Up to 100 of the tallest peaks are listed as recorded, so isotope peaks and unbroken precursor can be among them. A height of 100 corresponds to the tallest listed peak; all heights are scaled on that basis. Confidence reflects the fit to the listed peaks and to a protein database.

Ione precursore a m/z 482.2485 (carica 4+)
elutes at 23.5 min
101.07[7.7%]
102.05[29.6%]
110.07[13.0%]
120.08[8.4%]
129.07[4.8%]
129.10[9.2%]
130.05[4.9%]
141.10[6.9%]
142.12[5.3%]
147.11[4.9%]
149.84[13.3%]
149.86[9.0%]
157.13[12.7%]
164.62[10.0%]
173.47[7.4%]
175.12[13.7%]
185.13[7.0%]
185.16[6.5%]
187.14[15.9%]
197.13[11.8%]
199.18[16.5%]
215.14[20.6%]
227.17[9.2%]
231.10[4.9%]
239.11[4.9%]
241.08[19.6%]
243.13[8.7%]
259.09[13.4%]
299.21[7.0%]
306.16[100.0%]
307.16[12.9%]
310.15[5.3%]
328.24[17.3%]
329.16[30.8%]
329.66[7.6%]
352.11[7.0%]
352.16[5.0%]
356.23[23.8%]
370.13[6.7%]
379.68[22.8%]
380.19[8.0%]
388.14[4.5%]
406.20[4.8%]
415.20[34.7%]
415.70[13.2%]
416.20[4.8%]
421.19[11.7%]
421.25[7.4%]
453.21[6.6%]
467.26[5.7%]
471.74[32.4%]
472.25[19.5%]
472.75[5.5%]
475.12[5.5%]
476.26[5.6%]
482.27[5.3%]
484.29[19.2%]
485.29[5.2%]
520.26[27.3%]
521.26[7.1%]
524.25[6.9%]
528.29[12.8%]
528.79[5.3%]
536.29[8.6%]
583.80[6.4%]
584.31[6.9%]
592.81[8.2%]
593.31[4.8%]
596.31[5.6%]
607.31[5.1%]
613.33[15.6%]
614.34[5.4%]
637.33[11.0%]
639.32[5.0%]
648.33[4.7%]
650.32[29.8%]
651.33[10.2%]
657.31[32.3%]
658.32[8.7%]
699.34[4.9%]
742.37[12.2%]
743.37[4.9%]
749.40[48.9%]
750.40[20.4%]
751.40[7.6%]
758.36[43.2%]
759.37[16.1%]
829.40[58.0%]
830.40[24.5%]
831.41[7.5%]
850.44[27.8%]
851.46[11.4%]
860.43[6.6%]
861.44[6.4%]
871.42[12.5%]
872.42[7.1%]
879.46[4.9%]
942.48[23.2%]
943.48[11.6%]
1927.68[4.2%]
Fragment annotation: 175.12 is y1+, 306.16 is y2+, 421.19 is y3+, 520.26 is y4+, 657.31 is y5+, 329.16 is y5++, 758.36 is y6+, 379.68 is y6++, 829.40 is y7+, 415.20 is y7++, 942.48 is y8+, 471.74 is y8++, 528.29 is y9++, 592.81 is y10++, 524.25 is y13+++, 356.23 is b2+, 484.29 is b3+, 613.33 is b4+, 742.37 is b5+, 871.42 is b6+, 406.20 is y7-H2O++, 583.80 is y10-H2O++, 467.26 is b3-NH3+, 596.31 is b4-NH3+, 328.24 is a2+, 157.13 is internal-LA-CO, 185.13 is internal-LA, 199.18 is internal-LL-CO, 215.14 is internal-EL-CO, 227.17 is internal-LL, 231.10 is internal-EE-CO, 239.11 is internal-TH, 241.08 is internal-EE-H2O, 243.13 is internal-EL, 259.09 is internal-EE, 310.15 is internal-ATH, 352.16 is internal-HVD, 453.21 is internal-THVD, 101.07 is immonium Q, 102.05 is immonium E, 110.07 is immonium H, 307.16 is y2+ isotope, 329.66 is y5++ isotope, 380.19 is y6++ isotope, 472.25 is y8++ isotope, 472.75 is y8++ 2nd isotope, 485.29 is b3+ isotope, 521.26 is y4+ isotope, 528.79 is y9++ isotope, 593.31 is y10++ isotope, 614.34 is b4+ isotope, 658.32 is y5+ isotope, 743.37 is b5+ isotope, 759.37 is y6+ isotope, 830.40 is y7+ isotope, 831.41 is y7+ 2nd isotope, 872.42 is b6+ isotope
Peptide: K[GG]LQEEELLATHVDMR [near certain]
PTMs: a diglycine remnant of ubiquitin on K1
Formula: C81H136N24O28S
Share of listed intensity explained: 68%
Cleavages seen: 13 of 14
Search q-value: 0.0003
Protein: Coiled-coil domain-containing protein 50 (Ccdc50, Q810U5)
Neutral mass: 1924.965 Da

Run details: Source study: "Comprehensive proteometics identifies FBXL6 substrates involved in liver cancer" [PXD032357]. The sample analysed here came from Mus musculus. The sample: material: liver tissue; health: hepatocellular carcinoma. The sample was digested using trypsin. Recorded with HCD fragmentation (instrument: Orbitrap Fusion).